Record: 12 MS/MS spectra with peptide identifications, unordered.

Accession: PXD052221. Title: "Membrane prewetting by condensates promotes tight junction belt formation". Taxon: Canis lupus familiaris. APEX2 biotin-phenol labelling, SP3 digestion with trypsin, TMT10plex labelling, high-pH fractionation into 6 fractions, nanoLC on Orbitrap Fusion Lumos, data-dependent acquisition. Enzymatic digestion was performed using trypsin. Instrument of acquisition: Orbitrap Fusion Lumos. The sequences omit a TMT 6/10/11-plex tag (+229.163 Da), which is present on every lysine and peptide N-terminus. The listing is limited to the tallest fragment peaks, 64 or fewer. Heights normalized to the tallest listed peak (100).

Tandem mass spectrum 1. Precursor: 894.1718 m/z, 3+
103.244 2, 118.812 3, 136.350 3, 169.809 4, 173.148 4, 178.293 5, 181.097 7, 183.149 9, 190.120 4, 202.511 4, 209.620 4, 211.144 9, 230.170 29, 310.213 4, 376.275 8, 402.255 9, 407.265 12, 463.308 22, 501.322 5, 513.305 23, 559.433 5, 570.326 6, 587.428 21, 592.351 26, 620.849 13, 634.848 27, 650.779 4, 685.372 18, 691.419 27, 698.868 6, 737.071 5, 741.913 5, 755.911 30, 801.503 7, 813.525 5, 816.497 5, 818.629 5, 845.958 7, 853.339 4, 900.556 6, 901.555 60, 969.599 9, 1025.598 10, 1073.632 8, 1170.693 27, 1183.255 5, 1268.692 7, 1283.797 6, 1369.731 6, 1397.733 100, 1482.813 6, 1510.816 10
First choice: KPEPDGGEELPTAPLVESK
Reliability: 0.99
Modified residues: only the fixed ones
Protein match: OTU domain-containing protein 7B (OTUD7B, A0A8C0MDW6)
Residues: 666-684
Neutral mass: 2679.494 Da
Peak labels: [(1397.733, "b9"), (901.555, "y6"), (755.911, "b10^2"), (230.170, "whole tag"), (1170.693, "y9"), (634.848, "b8^2"), (691.419, "y4"), (592.351, "y3"), (513.305, "b5^2"), (463.308, "y2"), (587.428, "b1"), (407.265, "b3^2"), (1510.816, "b10"), (1025.598, "b5"), (211.144, "internal LP"), (183.149, "internal LP-CO"), (1073.632, "y8"), (376.275, "y1"), (845.958, "b12-H2O^2"), (1268.692, "b8"), (570.326, "b7^2"), (1369.731, "a9"), (1482.813, "a10"), (813.525, "b3"), (559.433, "a1"), (310.213, "internal PLV")]

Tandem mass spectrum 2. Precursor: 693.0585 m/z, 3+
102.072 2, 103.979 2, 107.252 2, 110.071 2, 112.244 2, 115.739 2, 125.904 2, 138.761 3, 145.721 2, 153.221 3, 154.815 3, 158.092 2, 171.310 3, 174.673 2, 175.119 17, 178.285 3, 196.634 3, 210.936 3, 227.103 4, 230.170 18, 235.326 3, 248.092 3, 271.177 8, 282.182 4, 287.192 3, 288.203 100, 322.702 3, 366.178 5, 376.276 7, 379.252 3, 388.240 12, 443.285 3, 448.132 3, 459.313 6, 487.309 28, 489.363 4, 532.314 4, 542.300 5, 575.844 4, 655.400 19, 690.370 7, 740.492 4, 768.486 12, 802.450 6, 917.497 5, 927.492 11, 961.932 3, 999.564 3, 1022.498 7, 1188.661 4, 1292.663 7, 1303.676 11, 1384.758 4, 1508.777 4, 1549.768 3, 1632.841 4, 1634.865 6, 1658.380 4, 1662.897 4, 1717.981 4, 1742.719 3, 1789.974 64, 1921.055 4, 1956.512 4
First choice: GTVPALPERPVQEADLR
Reliability: 0.99
Modified residues: only the fixed ones
Neutral mass: 2076.154 Da
Peak labels: [(288.203, "y2"), (1789.974, "b15"), (487.309, "b3"), (655.400, "b5"), (230.170, "whole tag"), (175.119, "y1"), (388.240, "b2"), (768.486, "b6"), (927.492, "y8"), (271.177, "y2-NH3"), (1292.663, "y11-NH3"), (459.313, "a3"), (802.450, "b13^2"), (542.300, "y9^2"), (227.103, "internal PE"), (575.844, "b9^2"), (282.182, "internal PAL"), (740.492, "a6"), (287.192, "b1"), (158.092, "y1-NH3")]

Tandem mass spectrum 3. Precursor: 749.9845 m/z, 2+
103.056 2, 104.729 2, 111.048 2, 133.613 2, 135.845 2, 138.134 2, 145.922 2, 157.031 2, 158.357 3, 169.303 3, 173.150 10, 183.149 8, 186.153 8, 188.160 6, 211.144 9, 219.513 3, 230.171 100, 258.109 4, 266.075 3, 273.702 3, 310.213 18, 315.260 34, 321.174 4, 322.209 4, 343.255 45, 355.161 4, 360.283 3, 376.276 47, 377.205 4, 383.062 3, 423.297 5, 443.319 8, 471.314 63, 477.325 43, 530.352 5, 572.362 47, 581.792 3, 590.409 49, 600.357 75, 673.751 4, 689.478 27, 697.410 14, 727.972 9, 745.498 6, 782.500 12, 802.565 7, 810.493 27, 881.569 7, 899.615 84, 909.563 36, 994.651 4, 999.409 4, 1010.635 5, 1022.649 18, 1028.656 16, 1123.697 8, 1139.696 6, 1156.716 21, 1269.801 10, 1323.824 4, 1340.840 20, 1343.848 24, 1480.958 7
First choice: LQEPIVLTK
Reliability: 0.99
Modified residues: only the fixed ones
Protein match: Rho GTPase-activating protein 12 (ARHGAP12, A0A8I3NDX4)
Residues: 408-416
Neutral mass: 1497.954 Da
Peak labels: [(230.171, "whole tag"), (899.615, "y6"), (600.357, "b3"), (471.314, "b2"), (590.409, "y3"), (572.362, "a3"), (376.276, "y1"), (343.255, "b1"), (477.325, "y2"), (909.563, "b6"), (315.260, "a1"), (689.478, "y4"), (810.493, "b5"), (1156.716, "y8"), (1022.649, "b7"), (310.213, "internal PIV"), (1028.656, "y7"), (697.410, "b4"), (782.500, "a5"), (211.144, "internal PI"), (1123.697, "b8"), (443.319, "a2"), (183.149, "internal PI-CO"), (802.565, "y5"), (881.569, "a6"), (1139.696, "y8-NH3"), (423.297, "internal PIVL"), (994.651, "a7"), (355.161, "internal QEP"), (258.109, "internal QE")]

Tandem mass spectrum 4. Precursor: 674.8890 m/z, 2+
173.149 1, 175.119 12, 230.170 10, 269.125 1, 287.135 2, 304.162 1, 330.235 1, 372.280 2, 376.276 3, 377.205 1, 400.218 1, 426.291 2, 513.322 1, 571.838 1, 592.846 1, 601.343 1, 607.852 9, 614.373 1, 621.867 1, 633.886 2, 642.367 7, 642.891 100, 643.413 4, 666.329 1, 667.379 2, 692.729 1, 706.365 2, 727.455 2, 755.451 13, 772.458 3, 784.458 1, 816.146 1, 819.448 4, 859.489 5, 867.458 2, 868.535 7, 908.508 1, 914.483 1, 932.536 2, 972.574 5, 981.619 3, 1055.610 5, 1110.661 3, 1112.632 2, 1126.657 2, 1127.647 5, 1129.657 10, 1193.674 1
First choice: M[+15.9949]LSELILER
Reliability: 0.99
Modified residues: oxidation on M1
Neutral mass: 1347.763 Da
Peak labels: [(642.891, "prec-CH4SO^2"), (755.451, "b5-CH4SO"), (175.119, "y1"), (230.170, "whole tag"), (642.367, "b4-CH4SO"), (868.535, "b6-CH4SO"), (859.489, "y7"), (972.574, "y8"), (643.413, "y5"), (819.448, "b5"), (1110.661, "b8-CH4SO"), (981.619, "b7-CH4SO"), (772.458, "y6"), (287.135, "y2-NH3"), (706.365, "b4"), (426.291, "b2-CH4SO"), (932.536, "b6"), (513.322, "b3-CH4SO"), (400.218, "y3-NH3"), (377.205, "b1"), (304.162, "y2")]

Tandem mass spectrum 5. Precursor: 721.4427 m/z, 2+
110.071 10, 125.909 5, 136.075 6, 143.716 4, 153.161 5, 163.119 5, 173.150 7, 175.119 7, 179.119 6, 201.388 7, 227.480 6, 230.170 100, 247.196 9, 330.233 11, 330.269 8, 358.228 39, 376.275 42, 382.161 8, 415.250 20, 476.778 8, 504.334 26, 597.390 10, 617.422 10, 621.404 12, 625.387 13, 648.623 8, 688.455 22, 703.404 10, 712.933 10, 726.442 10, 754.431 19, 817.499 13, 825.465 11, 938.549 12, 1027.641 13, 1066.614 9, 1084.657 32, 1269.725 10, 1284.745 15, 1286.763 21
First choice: QGPIEAIQK
Reliability: 0.99
Modified residues: only the fixed ones
Protein match: Mitogen-activated protein kinase kinase kinase 4 (MAP3K4, A0A8P0TH70)
Residues: 1362-1370
Neutral mass: 1440.871 Da
Peak labels: [(230.170, "whole tag"), (376.275, "y1"), (358.228, "b1"), (1084.657, "y8"), (504.334, "y2"), (688.455, "y4"), (415.250, "b2"), (754.431, "b5"), (817.499, "y5"), (1027.641, "y7"), (625.387, "b4"), (938.549, "b7"), (825.465, "b6"), (330.233, "a1"), (597.390, "a4"), (712.933, "prec-NH3^2"), (617.422, "y3"), (1066.614, "b8")]

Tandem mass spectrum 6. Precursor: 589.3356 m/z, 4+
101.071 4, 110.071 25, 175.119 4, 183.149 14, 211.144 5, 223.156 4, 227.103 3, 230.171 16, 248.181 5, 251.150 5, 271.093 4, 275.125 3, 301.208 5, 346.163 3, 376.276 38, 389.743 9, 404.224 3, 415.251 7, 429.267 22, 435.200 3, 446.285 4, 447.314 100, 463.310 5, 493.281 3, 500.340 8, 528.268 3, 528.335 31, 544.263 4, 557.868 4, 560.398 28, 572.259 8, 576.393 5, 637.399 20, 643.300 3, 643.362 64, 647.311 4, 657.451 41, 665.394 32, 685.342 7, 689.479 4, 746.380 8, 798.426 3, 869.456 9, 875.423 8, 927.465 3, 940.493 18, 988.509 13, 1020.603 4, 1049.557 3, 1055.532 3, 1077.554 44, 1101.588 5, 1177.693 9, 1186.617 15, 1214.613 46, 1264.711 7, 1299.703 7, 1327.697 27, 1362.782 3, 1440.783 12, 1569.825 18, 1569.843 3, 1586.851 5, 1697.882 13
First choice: AQVDPEAHHILEQPLAK
Reliability: 0.99
Modified residues: only the fixed ones
Neutral mass: 2353.313 Da
Peak labels: [(447.314, "y2"), (643.362, "b4"), (1214.613, "b9"), (1077.554, "b8"), (657.451, "y4"), (376.276, "y1"), (528.335, "b3"), (560.398, "y3"), (1327.697, "b10"), (110.071, "imm H"), (429.267, "b2"), (940.493, "b7"), (1569.825, "b12"), (230.171, "whole tag"), (1186.617, "a9"), (183.149, "internal PL-CO"), (1697.882, "b13"), (1440.783, "b11"), (869.456, "b6"), (500.340, "a3"), (572.259, "internal PEAHH"), (685.342, "internal PEAHHI"), (1299.703, "a10"), (251.150, "internal HI"), (301.208, "b1"), (211.144, "internal PL"), (223.156, "internal HI-CO"), (101.071, "imm Q"), (1049.557, "a8"), (275.125, "internal HH"), (346.163, "internal AHH"), (435.200, "internal PEAH"), (493.281, "internal HILE"), (227.103, "internal PE")]

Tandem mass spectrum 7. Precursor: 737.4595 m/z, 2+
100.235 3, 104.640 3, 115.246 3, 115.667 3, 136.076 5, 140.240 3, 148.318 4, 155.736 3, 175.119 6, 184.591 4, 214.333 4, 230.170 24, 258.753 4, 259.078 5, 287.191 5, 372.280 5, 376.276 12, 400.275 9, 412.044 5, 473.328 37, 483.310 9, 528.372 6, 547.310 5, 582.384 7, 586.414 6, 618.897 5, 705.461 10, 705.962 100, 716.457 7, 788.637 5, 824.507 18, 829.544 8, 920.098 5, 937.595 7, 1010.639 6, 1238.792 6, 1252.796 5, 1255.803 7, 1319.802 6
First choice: GLM[+15.9949]VLELPK
Reliability: 0.99
Modified residues: oxidation on M3
Protein match: Nucleoporin 88 (NUP88, A0A8C0PN84)
Residues: 128-136
Neutral mass: 1472.904 Da
Peak labels: [(473.328, "y2"), (230.170, "whole tag"), (824.507, "b6-CH4SO"), (376.276, "y1"), (705.461, "prec-CH4SO^2"), (483.310, "b3-CH4SO"), (400.275, "b2"), (582.384, "b4-CH4SO"), (937.595, "b7-CH4SO"), (1010.639, "y7-CH4SO"), (586.414, "y3"), (547.310, "b3"), (372.280, "a2"), (287.191, "b1")]

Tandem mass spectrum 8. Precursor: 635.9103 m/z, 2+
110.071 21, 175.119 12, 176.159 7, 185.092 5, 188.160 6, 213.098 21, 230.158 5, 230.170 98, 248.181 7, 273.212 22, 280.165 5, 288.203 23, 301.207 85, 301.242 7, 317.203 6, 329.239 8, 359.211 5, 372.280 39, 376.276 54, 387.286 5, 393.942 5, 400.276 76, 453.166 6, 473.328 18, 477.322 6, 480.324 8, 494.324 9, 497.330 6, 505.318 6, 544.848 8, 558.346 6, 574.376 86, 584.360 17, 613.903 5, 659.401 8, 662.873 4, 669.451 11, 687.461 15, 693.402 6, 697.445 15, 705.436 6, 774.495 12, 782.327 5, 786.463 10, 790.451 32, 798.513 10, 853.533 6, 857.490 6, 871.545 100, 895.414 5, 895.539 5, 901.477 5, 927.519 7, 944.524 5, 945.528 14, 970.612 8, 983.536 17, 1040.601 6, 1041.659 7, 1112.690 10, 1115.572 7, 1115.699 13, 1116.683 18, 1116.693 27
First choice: AVPSLPTK
Reliability: 0.99
Modified residues: only the fixed ones
Neutral mass: 1269.806 Da
Peak labels: [(871.545, "y6"), (230.170, "whole tag"), (574.376, "y3"), (301.207, "b1"), (400.276, "b2"), (376.276, "y1"), (372.280, "a2"), (273.212, "a1"), (584.360, "b4"), (687.461, "y4"), (697.445, "b5"), (774.495, "y5"), (669.451, "y4-H2O"), (970.612, "y7"), (497.330, "b3"), (477.322, "y2"), (853.533, "y6-H2O"), (895.539, "b7"), (185.092, "internal PS")]

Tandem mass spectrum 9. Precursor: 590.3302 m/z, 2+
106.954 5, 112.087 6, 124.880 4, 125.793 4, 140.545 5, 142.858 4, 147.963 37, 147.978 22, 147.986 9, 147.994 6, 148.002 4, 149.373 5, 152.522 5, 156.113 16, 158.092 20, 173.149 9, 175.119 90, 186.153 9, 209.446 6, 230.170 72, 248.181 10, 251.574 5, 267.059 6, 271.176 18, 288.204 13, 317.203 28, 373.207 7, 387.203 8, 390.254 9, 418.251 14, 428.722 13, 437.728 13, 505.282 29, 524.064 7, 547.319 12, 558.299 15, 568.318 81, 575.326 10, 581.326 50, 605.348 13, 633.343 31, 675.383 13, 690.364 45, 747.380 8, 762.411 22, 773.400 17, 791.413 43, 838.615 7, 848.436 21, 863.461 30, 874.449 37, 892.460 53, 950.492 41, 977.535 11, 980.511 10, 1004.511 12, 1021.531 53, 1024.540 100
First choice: STSQGTTLR
Reliability: 0.99
Modified residues: only the fixed ones
Neutral mass: 1178.646 Da
Peak labels: [(175.119, "y1"), (230.170, "whole tag"), (892.460, "b7"), (581.326, "prec-H2O^2"), (690.364, "b5"), (791.413, "b6"), (874.449, "b7-H2O"), (633.343, "b4"), (863.461, "y8"), (505.282, "b3"), (317.203, "b1"), (762.411, "y7"), (158.092, "y1-NH3"), (271.176, "y2-NH3"), (773.400, "b6-H2O"), (418.251, "b2"), (288.204, "y2"), (675.383, "y6"), (605.348, "a4"), (547.319, "y5"), (390.254, "a2"), (373.207, "internal GTTL"), (112.087, "imm R-NH3")]

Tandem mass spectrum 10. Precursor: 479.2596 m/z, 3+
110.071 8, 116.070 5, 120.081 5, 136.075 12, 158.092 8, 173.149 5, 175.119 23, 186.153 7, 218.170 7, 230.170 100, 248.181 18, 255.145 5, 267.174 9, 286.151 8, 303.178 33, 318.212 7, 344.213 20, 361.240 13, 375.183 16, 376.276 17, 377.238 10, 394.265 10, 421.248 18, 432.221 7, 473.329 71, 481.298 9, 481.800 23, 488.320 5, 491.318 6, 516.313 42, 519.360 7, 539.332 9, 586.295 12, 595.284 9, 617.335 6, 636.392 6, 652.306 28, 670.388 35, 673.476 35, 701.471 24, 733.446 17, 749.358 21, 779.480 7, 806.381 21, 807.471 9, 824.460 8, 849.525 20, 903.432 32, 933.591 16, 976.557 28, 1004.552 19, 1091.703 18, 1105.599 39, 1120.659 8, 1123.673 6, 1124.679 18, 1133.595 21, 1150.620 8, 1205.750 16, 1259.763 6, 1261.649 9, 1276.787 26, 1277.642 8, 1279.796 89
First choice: FRPGPGYEQR
Reliability: 0.99
Modified residues: only the fixed ones
Neutral mass: 1434.757 Da
Peak labels: [(230.170, "whole tag"), (516.313, "b2-NH3"), (1105.599, "a8"), (670.388, "b4-NH3"), (303.178, "y2"), (903.432, "y8"), (976.557, "a7"), (652.306, "y5"), (175.119, "y1"), (806.381, "y7"), (749.358, "y6"), (1133.595, "b8"), (344.213, "b4^2"), (1004.552, "b7"), (421.248, "b6^2"), (375.183, "y6^2"), (136.075, "imm Y"), (377.238, "b1"), (595.284, "y4"), (267.174, "b2^2"), (1261.649, "b9"), (824.460, "b6-NH3"), (158.092, "y1-NH3"), (286.151, "y2-NH3"), (432.221, "y3"), (120.081, "imm F")]

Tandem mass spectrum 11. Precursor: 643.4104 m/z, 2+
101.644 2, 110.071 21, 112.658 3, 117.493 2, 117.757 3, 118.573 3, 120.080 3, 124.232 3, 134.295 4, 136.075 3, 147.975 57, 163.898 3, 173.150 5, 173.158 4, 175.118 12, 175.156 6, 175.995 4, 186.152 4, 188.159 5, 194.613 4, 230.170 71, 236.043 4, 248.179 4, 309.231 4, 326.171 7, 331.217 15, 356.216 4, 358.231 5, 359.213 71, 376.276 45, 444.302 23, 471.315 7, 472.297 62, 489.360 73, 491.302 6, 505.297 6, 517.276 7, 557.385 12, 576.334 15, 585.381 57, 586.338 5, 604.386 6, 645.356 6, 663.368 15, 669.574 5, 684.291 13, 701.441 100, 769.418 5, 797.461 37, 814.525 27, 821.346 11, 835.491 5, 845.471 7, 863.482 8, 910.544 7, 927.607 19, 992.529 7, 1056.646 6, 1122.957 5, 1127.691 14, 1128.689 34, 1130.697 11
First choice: EILPDLK
Reliability: 0.95
Modified residues: only the fixed ones
Neutral mass: 1284.806 Da
Peak labels: [(701.441, "y4"), (489.360, "y2"), (359.213, "b1"), (230.170, "whole tag"), (472.297, "b2"), (585.381, "b3"), (376.276, "y1"), (797.461, "b5"), (814.525, "y5"), (444.302, "a2"), (927.607, "y6"), (331.217, "a1"), (557.385, "a3"), (910.544, "b6"), (326.171, "internal LPD"), (604.386, "y3")]

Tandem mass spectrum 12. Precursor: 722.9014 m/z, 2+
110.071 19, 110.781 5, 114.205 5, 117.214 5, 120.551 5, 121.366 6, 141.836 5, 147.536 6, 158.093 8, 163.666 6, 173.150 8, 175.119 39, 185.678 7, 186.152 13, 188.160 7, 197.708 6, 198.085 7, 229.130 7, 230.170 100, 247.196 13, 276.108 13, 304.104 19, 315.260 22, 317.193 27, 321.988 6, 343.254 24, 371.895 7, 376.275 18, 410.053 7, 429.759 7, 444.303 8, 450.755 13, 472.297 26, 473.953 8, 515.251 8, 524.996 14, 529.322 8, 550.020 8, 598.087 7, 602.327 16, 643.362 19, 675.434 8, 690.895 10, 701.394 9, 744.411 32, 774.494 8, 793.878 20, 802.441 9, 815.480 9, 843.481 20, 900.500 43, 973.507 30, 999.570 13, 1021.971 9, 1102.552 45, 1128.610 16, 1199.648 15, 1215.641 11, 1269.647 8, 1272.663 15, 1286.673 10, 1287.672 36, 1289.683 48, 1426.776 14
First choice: LEGNTVGVEAAR
Reliability: 0.99
Modified residues: only the fixed ones
Neutral mass: 1443.788 Da
Peak labels: [(230.170, "whole tag"), (1102.552, "y11"), (900.500, "b7"), (175.119, "y1"), (744.411, "b5"), (973.507, "y10"), (317.193, "y3"), (472.297, "b2"), (343.254, "b1"), (315.260, "a1"), (843.481, "b6"), (643.362, "b4"), (1128.610, "b9"), (602.327, "y6"), (1199.648, "b10"), (999.570, "b8"), (802.441, "y8"), (701.394, "y7"), (815.480, "a6"), (444.303, "a2"), (529.322, "b3"), (158.093, "y1-NH3"), (229.130, "y2-NH3")]